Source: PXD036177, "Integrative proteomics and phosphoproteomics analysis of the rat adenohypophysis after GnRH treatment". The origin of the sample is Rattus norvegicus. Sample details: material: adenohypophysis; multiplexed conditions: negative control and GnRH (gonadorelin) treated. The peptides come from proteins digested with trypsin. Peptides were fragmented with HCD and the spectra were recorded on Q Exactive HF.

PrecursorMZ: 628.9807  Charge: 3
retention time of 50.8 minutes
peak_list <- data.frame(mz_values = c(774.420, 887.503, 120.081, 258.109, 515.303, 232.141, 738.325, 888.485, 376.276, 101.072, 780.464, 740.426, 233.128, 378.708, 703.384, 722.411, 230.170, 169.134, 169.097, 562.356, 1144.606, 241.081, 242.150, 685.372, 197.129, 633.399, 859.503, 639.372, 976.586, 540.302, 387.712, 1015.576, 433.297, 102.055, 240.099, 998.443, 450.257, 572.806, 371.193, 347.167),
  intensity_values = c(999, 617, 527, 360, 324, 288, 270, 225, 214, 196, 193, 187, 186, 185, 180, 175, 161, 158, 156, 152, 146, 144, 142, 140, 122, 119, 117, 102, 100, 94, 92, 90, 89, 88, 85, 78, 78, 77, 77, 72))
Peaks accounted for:
232.141  y2 +GR
347.167  y3 +N[Deamidated]
738.325  y6 +PYM
998.443  y8 +PY
540.302  b2 +[TMT6plex]-YF
639.372  b3 +V
740.426  b4 +T
722.411  b4-H2O
120.081  Imm-F
230.170  intact tag
Likeliest peptide: [TMT6plex]-YFVTFPYPYMN[Deamidated]GR - 98%
PTMs: a TMT 6/10/11-plex tag on the N-terminus and deamidation on N11; Precursor mass error: +4.4 ppm; Explained intensity: 25%; Residues the ladder does not order: Y1-F2, P6-Y7, P8-M10, G12-R13